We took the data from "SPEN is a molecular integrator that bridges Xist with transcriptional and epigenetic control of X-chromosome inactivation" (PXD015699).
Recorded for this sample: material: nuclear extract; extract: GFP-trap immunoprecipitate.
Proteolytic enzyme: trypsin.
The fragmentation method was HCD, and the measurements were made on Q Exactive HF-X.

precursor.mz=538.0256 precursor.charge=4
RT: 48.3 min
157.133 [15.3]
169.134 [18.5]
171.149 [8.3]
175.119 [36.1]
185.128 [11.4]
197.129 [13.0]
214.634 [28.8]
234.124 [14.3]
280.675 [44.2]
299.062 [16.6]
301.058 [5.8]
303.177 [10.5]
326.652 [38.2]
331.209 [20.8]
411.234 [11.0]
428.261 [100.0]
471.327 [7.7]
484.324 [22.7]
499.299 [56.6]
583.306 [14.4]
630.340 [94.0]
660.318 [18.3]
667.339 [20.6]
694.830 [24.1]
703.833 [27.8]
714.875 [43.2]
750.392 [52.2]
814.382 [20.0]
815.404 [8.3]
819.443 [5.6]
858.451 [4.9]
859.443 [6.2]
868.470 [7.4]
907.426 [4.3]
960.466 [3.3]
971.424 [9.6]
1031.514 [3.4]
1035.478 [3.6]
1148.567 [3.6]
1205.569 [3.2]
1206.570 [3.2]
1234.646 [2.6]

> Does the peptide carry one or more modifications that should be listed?
No, none.

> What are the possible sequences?
1) TDKQRENYLGNSLMAPVGR (confidence 0.99)

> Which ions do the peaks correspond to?
169.134 [internal PV-CO], 175.119 [y_1], 197.129 [internal PV], 214.634 [y_4^2+], 331.209 [y_3], 411.234 [y_4-NH3], 428.261 [y_4], 499.299 [y_5], 630.340 [y_6], 660.318 [b_11^2+], 694.830 [b_12-H2O^2+], 703.833 [b_12^2+], 1035.478 [b_8], 1148.567 [b_9]